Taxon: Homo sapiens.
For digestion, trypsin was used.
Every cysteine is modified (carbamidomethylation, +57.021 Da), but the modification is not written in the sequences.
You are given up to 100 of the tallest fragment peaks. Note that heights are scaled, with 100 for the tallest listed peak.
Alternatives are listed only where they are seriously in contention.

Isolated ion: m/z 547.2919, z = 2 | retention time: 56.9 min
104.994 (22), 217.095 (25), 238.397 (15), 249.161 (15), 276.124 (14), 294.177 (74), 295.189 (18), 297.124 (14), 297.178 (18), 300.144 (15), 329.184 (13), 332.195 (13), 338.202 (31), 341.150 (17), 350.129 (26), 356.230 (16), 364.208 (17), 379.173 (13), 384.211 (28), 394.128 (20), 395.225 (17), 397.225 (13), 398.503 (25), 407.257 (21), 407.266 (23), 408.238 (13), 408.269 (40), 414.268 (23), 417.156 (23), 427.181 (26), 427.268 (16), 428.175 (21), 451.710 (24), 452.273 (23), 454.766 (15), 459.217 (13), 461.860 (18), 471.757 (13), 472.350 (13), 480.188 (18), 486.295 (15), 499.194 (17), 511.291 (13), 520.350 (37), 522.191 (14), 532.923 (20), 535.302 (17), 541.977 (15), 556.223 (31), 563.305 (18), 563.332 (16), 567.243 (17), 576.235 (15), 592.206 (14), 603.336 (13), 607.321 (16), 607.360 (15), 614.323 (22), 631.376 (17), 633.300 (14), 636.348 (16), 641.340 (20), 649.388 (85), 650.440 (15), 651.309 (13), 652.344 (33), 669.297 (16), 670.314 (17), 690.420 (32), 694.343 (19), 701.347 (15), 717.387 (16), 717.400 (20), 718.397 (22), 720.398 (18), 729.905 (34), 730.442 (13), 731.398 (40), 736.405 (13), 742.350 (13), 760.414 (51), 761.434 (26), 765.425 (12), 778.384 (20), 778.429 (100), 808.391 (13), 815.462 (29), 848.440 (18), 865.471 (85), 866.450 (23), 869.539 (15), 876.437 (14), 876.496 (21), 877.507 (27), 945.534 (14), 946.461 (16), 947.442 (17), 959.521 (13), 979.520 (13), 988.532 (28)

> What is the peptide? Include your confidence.
ESVEELLFK
ID confidence: 99%

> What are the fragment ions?
778.429 y6 | 649.388 y5 | 294.177 y2 | 760.414 y6-H2O | 520.350 y4 | 556.223 b5-H2O | 877.507 y7 | 427.181 b4-H2O | 407.266 y3 | 631.376 y5-H2O | 669.297 b6-H2O

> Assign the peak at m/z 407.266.
m/z 407.266 is labelled y3, which refers to the last 3 residues (LFK), charge 1+.

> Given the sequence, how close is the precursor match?
The m/z should be 547.2924 in theory, so the error is -1.0 ppm.

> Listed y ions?
y2, y3, y4, y5, y6 and y7.

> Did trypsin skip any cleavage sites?
The peptide contains none.